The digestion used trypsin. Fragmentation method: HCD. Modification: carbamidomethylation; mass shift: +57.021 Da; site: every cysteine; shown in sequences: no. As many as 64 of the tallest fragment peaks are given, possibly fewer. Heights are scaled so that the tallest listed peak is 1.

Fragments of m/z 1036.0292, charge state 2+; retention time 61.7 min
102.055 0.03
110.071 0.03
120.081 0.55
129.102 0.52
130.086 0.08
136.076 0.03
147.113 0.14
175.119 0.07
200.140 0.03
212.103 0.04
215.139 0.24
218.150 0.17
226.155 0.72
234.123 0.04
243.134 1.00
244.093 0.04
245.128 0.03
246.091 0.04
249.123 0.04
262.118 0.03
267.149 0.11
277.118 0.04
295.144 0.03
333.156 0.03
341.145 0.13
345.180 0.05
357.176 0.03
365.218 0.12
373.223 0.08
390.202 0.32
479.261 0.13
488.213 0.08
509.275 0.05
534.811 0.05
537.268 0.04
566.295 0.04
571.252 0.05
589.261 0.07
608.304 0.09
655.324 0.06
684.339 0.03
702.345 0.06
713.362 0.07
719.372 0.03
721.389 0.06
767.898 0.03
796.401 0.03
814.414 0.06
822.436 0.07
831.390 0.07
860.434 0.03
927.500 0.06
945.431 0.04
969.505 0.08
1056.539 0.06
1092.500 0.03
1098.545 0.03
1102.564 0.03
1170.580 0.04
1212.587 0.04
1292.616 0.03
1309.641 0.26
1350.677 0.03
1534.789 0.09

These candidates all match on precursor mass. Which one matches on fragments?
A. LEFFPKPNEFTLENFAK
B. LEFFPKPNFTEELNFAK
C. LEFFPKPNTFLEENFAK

A
Looking at matched b and y ions, we get 20 for A, 16 for B and 15 for C.

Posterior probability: 0.99
Assignments: immonium E (102.06), immonium F (120.08), y1-18 (129.10), y1-17 (130.09), y1 (147.11), y2-18 (200.14), int. PN (212.10), a2 (215.14), y2 (218.15), int. PK (226.16), int. NF-28 (234.12), b2 (243.13), int. NE (244.09), int. FP (245.13), int. FT (249.12), int. NF (262.12), int. FF-28 (267.15), int. EF (277.12), int. FF (295.14), int. NFA (333.16), int. PNE (341.15), int. LEN (357.18), y3 (365.22), int. FPK (373.22), b3 (390.20), y4 (479.26), int. PNEF (488.21), a4 (509.28), b4 (537.27), int. PKPNE (566.30), int. PNEFT (589.26), y5 (608.30), y11(2+) (655.32), int. PNEFTL (702.35), int. PKPNEF (713.36), y12(2+) (719.37), y6 (721.39), y13(2+) (767.90), y7 (822.44), y8 (969.51), y9 (1098.55), b9 (1102.56), y10 (1212.59), y11-17 (1292.62), y11 (1309.64), b11 (1350.68), y13 (1534.79)